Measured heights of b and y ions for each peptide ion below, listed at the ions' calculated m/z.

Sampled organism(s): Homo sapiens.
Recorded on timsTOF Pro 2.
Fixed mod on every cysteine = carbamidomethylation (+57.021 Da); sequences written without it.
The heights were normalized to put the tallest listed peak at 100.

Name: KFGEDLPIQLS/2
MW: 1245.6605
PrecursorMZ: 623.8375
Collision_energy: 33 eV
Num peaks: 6
557.329 100 y5+
577.262 49 b5+
690.346 48 b6+
900.483 24 b8+
1028.541 60 b9+
1141.625 25 b10+

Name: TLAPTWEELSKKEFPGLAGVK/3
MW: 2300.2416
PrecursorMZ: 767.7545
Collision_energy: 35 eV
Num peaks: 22
215.139 100 b2+
246.181 16 y2+
286.176 32 b3+
484.277 25 b5+
523.306 57 y10++
544.345 10 y6+
587.353 34 y11++
630.869 56 y12++
641.398 37 y7+
687.411 19 y13++
788.466 18 y8+
816.454 19 y15++
909.493 42 y16++
917.509 18 y9+
960.017 42 y17++
1000.030 38 b18++
1008.544 69 y18++
1041.525 38 b9+
1044.062 44 y19++
1045.604 8 y10+
1100.604 8 y20++
1260.731 8 y12+

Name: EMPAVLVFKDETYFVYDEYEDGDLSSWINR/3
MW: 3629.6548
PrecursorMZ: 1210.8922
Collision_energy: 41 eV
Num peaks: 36
289.162 91 y2+
402.246 79 y3+
429.180 60 b4+
528.249 27 b5+
588.325 60 y4+
641.333 67 b6+
675.357 86 y5+
727.831 36 y12++
740.401 13 b7+
762.376 100 b13++
762.389 69 y6+
875.473 59 y7+
885.445 50 b15++
887.470 17 b8+
931.397 60 y15++
966.976 14 b16++
980.932 35 y16++
990.500 79 y8+
1024.490 32 b17++
1047.522 28 y9+
1054.466 31 y17++
1089.011 40 b18++
1135.997 41 y18++
1162.549 17 y10+
1170.543 13 b19++
1186.521 37 y19++
1291.591 28 y11+
1292.577 72 b21++
1378.602 32 b23++
1435.144 69 b24++
1478.660 15 b25++
1495.672 27 y24++
1523.745 28 b13+
1583.697 67 y13+
1671.757 28 b28++
1698.724 14 y14+

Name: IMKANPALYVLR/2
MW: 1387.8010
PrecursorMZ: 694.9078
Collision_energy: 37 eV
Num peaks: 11
387.271 22 y3+
444.264 42 b4+
550.335 56 y4+
558.307 33 b5+
655.360 17 b6+
663.419 55 y5+
734.456 19 y6+
831.509 67 y7+
945.552 100 y8+
1016.589 62 y9+
1144.684 28 y10+